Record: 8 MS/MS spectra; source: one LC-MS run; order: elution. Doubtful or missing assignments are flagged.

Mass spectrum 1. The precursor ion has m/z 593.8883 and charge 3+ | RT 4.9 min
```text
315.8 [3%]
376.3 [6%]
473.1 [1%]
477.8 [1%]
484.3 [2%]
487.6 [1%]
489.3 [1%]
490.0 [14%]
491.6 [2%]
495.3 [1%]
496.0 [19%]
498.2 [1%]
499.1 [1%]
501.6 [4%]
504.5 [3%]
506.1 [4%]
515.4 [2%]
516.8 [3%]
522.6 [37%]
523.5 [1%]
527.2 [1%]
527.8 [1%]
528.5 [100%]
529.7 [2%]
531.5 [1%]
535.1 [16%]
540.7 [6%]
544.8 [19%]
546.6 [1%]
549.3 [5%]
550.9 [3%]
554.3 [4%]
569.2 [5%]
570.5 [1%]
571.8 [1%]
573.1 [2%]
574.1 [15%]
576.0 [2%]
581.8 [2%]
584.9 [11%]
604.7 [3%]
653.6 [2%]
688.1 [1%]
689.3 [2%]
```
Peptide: [+229.1629]-EDS[+79.9663]ES[+79.9663]DGS[+79.9663]QK[+229.1629] (0.75); or something else (0.25)
Identified fragments: y4-H3PO4 2+ (315.8); y1 (376.3); y2 (504.5); y8-H3PO4 2+ (604.7)

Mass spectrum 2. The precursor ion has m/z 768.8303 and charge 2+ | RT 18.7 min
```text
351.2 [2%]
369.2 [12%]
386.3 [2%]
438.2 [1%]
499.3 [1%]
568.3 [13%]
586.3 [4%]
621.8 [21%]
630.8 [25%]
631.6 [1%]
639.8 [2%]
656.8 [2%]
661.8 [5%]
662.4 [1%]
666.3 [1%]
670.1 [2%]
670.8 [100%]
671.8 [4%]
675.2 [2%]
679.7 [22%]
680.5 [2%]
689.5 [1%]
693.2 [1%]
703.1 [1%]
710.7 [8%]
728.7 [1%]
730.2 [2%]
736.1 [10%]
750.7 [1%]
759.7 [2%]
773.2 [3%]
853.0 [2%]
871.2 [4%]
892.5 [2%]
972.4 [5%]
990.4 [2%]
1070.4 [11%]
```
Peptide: [+229.1629]-RLS[+79.9663]PS[+79.9663]AS[+79.9663]PPR (0.85); or something else (0.15)
Mods: a TMT 6/10/11-plex tag on the N-terminus, phosphorylation on S3, phosphorylation on S5 and phosphorylation on S7 | Cleavages seen: 2 of 9 | Species: Homo sapiens
Identified fragments: y3-H2O (351.2); y3 (369.2); y4-H3PO4 (438.2); b3-H3PO4 (568.3); parent-H2O 2+ (759.7); y7-H3PO4 (773.2); y7 (871.2); b7-H3PO4 (1070.4)

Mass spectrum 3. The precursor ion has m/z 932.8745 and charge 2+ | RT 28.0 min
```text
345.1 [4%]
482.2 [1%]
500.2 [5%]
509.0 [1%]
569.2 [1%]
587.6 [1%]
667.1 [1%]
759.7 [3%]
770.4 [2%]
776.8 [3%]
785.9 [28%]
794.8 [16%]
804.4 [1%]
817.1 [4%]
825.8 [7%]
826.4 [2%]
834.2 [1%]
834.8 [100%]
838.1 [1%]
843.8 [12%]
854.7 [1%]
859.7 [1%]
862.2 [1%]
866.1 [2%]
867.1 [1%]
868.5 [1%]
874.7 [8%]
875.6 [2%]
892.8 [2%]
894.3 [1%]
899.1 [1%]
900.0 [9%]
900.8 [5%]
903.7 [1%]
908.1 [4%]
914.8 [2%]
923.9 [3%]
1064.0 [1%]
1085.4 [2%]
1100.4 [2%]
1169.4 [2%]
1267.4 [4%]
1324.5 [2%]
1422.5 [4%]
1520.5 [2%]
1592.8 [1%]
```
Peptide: [+229.1629]-DS[+79.9663]RSLS[+79.9663]YS[+79.9663]PVER (0.45); or [+229.1629]-DSRS[+79.9663]LS[+79.9663]YS[+79.9663]PVER (0.30); or [+229.1629]-DS[+79.9663]RSLSY[+79.9663]S[+79.9663]PVER (0.05); or something else (0.20)
Species: Homo sapiens
Identified fragments, taking the likeliest candidate: b1 (345.1); y4 (500.2); y5-H3PO4 (569.2); b5-H3PO4 (770.4); parent-H2O 2+ (923.9); b7-H3PO4 (1100.4); b8-H3PO4 (1267.4); y11-H3PO4 (1422.5)

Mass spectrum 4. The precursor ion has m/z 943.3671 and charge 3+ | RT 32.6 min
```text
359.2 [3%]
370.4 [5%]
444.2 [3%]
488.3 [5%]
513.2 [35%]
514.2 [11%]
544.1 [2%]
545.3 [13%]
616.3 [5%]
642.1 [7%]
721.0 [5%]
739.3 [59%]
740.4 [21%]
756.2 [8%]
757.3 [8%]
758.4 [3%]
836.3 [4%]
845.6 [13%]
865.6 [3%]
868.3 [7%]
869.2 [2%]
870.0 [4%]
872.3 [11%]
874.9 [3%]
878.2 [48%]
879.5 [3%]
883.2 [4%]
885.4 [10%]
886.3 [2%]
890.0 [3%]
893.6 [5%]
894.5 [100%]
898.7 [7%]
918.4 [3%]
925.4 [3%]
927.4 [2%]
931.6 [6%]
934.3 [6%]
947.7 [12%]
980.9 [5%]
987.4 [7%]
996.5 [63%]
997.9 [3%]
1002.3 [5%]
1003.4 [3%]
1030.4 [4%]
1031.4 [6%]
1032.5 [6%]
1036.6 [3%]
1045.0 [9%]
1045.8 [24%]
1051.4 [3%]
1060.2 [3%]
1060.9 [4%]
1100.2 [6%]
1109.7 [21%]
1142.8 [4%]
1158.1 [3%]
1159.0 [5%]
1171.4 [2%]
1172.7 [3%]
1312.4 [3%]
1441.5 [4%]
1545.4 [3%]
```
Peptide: [+229.1629]-EEGPPPPS[+79.9663]PDGAS[+79.9663]S[+79.9663]DAEPEPPSGR (0.80); or something else (0.20)
Identified fragments: b1 (359.2); b2 (488.3); y5 (513.2); y5 M+1 (514.2); b3 (545.3); y7 or b5 (739.3); b6 (836.3); y8 (868.3); y8 M+1 (869.2); y18-H3PO4 2+ (947.7); b16 2+ (980.9); b8-H3PO4 (1002.3); b8-H3PO4 M+1 (1003.4); y19 2+ or b17 2+ (1045.8); b19-H3PO4 2+ (1109.7); b10 (1312.4)

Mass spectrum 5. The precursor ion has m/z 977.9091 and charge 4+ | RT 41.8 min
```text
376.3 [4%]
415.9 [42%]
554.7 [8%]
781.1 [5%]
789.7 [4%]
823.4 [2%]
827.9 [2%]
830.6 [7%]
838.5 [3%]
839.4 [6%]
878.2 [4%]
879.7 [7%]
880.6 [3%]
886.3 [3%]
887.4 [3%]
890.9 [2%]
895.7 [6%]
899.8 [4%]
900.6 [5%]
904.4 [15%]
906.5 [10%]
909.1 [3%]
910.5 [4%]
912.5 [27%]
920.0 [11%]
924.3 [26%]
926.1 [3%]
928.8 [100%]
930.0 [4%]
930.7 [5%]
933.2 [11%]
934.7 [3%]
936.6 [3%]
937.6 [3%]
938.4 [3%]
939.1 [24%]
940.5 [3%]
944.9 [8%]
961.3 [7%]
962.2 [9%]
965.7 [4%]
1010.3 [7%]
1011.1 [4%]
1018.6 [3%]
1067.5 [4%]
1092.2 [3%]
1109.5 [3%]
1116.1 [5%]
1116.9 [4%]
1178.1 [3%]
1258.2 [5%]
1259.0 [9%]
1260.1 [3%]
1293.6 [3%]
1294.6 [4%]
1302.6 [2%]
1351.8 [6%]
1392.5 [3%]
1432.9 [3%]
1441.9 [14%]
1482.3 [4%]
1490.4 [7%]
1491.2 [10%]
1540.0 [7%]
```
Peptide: [+229.1629]-HNQGDS[+79.9663]DDDVEETHPMDGNDS[+79.9663]DYDPK[+229.1629]K[+229.1629] at M+1 (0.90)
Mods: a TMT 6/10/11-plex tag on the N-terminus, phosphorylation on S6, phosphorylation on S21, a TMT 6/10/11-plex tag on K26 and a TMT 6/10/11-plex tag on K27 | Cleavages seen: 5 of 26 | Species: Homo sapiens
Identified fragments: y1 (376.3); y3 2+ (415.9); y3 (830.6); y12 2+ (962.2); b17-H3PO4 2+ (1067.5); y17 2+ or y18-H3PO4 2+ (1259.0); b9 (1293.6); b22-H3PO4 2+ (1351.8); b10 (1392.5); b23-H3PO4 2+ (1432.9); b24-H3PO4 2+ (1490.4)

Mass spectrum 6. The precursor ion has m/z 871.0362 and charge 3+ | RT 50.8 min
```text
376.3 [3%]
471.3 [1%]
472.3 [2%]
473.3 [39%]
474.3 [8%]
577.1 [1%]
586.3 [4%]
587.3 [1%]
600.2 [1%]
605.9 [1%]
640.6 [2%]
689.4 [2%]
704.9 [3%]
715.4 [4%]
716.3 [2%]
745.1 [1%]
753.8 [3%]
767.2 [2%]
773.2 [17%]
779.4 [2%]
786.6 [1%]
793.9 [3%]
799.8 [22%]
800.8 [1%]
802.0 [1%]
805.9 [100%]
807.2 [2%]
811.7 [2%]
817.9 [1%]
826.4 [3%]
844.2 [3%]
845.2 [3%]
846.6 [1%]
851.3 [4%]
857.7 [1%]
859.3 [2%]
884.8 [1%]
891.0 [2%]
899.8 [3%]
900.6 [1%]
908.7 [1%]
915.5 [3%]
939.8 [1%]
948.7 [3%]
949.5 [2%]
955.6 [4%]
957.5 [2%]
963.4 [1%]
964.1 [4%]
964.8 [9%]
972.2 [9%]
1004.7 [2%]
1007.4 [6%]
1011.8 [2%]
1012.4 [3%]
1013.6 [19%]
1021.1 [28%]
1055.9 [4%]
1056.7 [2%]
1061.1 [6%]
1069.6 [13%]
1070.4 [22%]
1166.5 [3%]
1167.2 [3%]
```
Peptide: [+229.1629]-TAS[+79.9663]ETRS[+79.9663]EGS[+79.9663]EYEEIPK[+229.1629] (0.45); or [+229.1629]-T[+79.9663]ASETRS[+79.9663]EGS[+79.9663]EYEEIPK[+229.1629] (0.20); or [+229.1629]-TAS[+79.9663]ET[+79.9663]RSEGS[+79.9663]EYEEIPK[+229.1629] (0.15); or [+229.1629]-T[+79.9663]ASET[+79.9663]RSEGS[+79.9663]EYEEIPK[+229.1629] (0.05)
Species: Homo sapiens
Identified fragments, taking the likeliest candidate: y1 (376.3); y2 (473.3); y2 M+1 (474.3); y3 (586.3); y3 M+1 (587.3); b10-H3PO4 2+ (689.4); y4 (715.4); y4 M+1 (716.3); b11-H3PO4 2+ (753.8); y5-H2O (826.4); y5 (844.2); b13-H3PO4 2+ (899.8); b14-H3PO4 2+ (964.8); y6 (1007.4); b14 2+ or y14-NH3 2+ (1013.6); b15-H3PO4 2+ (1021.1); b16-H3PO4 2+ or b15 2+ (1069.6)

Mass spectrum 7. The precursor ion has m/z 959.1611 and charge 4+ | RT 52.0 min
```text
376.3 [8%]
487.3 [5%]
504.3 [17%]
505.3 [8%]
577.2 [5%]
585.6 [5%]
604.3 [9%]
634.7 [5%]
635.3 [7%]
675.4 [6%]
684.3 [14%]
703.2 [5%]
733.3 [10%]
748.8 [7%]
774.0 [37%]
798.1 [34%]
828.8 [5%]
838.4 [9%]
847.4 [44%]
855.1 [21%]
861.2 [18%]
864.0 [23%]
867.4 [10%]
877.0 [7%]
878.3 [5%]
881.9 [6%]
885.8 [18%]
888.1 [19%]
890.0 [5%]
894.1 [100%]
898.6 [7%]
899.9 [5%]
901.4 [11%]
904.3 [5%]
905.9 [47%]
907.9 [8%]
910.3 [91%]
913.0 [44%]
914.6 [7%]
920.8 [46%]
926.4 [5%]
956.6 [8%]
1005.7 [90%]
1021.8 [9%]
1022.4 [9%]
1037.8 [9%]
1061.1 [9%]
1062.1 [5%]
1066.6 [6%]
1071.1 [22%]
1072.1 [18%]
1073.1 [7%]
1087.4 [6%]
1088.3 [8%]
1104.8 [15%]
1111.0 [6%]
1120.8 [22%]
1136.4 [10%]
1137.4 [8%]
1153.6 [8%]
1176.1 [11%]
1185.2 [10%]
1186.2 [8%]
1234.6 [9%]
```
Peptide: [+229.1629]-RNTSS[+79.9663]DNS[+79.9663]DVEVMPAQS[+79.9663]PREDEESSIQK[+229.1629] (0.20); or [+229.1629]-RNTS[+79.9663]SDNS[+79.9663]DVEVMPAQS[+79.9663]PREDEESSIQK[+229.1629] (0.20); or [+229.1629]-RNTS[+79.9663]S[+79.9663]DNSDVEVMPAQS[+79.9663]PREDEESSIQK[+229.1629] (0.15); or [+229.1629]-RNT[+79.9663]SSDNS[+79.9663]DVEVMPAQS[+79.9663]PREDEESSIQK[+229.1629] (0.10); or something else (0.35)
Identified fragments, taking the likeliest candidate: y1 (376.3); y2-NH3 (487.3); y2 (504.3); b8-H3PO4 2+ (577.2); b9-H3PO4 2+ (634.7); b10 2+ (733.3); b11-H3PO4 2+ (748.8); y11 2+ (774.0); b11 2+ or b12-H3PO4 2+ (798.1); b12 2+ (847.4); b13-H3PO4 2+ (864.0); y14-H3PO4 2+ (907.9); y15-H3PO4 2+ (956.6); y15 2+ (1005.7); b16 2+ (1061.1); b7-H2O (1066.6); y16 2+ (1071.1); y17 2+ (1120.8); y18-H3PO4 2+ or b17-NH3 2+ (1136.4); b8-H3PO4 or b27 3+ (1153.6); y18-H2O 2+ (1176.1); y18 2+ (1185.2); y19 2+ (1234.6)

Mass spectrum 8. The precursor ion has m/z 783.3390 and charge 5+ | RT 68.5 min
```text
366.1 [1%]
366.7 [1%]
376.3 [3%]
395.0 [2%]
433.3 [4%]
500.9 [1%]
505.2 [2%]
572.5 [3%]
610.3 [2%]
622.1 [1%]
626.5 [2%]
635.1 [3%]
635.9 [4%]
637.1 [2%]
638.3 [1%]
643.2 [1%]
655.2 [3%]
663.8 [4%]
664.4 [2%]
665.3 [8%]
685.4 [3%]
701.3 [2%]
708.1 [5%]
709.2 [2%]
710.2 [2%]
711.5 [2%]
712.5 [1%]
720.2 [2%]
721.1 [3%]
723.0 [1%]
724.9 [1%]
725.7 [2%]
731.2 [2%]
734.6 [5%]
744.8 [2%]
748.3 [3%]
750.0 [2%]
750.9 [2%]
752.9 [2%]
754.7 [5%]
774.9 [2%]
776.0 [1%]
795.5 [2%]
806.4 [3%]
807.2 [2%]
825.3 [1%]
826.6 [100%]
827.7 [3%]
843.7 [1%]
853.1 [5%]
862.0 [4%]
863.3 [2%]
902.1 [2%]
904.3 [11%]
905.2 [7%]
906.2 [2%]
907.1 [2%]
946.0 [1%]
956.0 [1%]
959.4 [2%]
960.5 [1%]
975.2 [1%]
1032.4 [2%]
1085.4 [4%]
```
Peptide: [+229.1629]-GGGGDMAEPS[+79.9663]EAGDAPPDDGPPGELGPDGPDGPEEK[+229.1629] at M+1 (0.90)
Mods: a TMT 6/10/11-plex tag on the N-terminus, phosphorylation on S10 and a TMT 6/10/11-plex tag on K36 | Cleavages seen: 5 of 35 | Species: Homo sapiens
Identified fragments: y1 (376.3); y2 (505.2); y11 2+ (663.8); y15 2+ (862.0); b8 (904.3); b8 M+1 (905.2)

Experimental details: The material is from Homo sapiens. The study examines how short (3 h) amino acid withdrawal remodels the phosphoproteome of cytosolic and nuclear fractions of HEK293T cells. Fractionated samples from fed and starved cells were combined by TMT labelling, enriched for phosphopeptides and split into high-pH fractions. Nuclear/cytosolic fractionation; LysC/trypsin digestion, TMT labelling and pooling, Fe-NTA phosphopeptide enrichment, high-pH reversed-phase fractionation (6 fractions); nanoLC on Accucore150 C18, Orbitrap Fusion Lumos, SPS-MS3 TMT. Sample conditions: strain: HEK293T; material: cells; extract: phosphopeptide enrichment (Fe-NTA); fraction: 2. Proteins were proteolysed with trypsin. The fragmentation method was CID, and the measurements were made on Orbitrap Fusion Lumos. The fragment scans are low resolution (about ±0.5 m/z).